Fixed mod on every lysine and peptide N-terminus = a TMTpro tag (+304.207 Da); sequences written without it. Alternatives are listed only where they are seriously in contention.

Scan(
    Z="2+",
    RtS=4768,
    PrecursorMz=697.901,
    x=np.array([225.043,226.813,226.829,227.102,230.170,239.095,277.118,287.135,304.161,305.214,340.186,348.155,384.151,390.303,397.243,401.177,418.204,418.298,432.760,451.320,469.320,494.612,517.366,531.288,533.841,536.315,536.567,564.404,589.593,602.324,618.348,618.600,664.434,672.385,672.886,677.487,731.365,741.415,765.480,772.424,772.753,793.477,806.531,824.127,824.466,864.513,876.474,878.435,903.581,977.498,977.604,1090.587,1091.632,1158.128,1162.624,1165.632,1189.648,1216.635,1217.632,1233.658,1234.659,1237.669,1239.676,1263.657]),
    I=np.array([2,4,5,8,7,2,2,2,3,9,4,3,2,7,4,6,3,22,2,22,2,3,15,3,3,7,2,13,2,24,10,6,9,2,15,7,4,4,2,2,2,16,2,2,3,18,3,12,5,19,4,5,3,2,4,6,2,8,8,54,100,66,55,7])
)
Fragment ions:
602.324 y_5
418.298 b_1
977.498 y_8
864.513 b_5
793.477 b_4
517.366 b_2
878.435 y_7
305.214 tag ion
664.434 b_3
390.303 a_1
401.177 y_3-NH3
731.365 y_6
977.604 b_6
304.161 y_2
418.204 y_3
348.155 internal FEA
1091.632 b_7
531.288 y_4
287.135 y_2-NH3
765.480 a_4
Sequence: LVFEALNER
Confidence in the match: 0.99
Modified residues: only the fixed ones; Formula: C57[13C]7H104N14[15N]2O18; Theoretical neutral mass: 1393.7890 Da; Matched intensity: 28%; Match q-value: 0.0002; Protein: Glycerol-3-phosphate dehydrogenase (glpD, Q6MR87); Organism: Bdellovibrio bacteriovorus; Observed mass: 1393.787 Da; Order not shown by the fragments: E8-R9

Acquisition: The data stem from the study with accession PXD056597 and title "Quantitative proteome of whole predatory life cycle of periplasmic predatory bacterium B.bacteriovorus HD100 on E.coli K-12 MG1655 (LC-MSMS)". The sample was taken from Bdellovibrio bacteriovorus HD100. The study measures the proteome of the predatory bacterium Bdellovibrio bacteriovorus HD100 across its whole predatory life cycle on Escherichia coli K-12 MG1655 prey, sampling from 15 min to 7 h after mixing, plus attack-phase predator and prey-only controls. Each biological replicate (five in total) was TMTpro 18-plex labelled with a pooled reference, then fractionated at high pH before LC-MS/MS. Cell pellets boiled in SDS/DTT, SP3 cleanup, trypsin digestion, TMTpro 18-plex labelling with pooled reference, high-pH reversed-phase prefractionation into 9 pools, nano-LC C18 DDA on Orbitrap with HCD. Recorded for this sample: strain: HD100 and K-12 MG1655; material: cell pellet; genotype: wild type; medium: Ca/HEPES buffer. Digested with trypsin. Acquired on Orbitrap Fusion Lumos.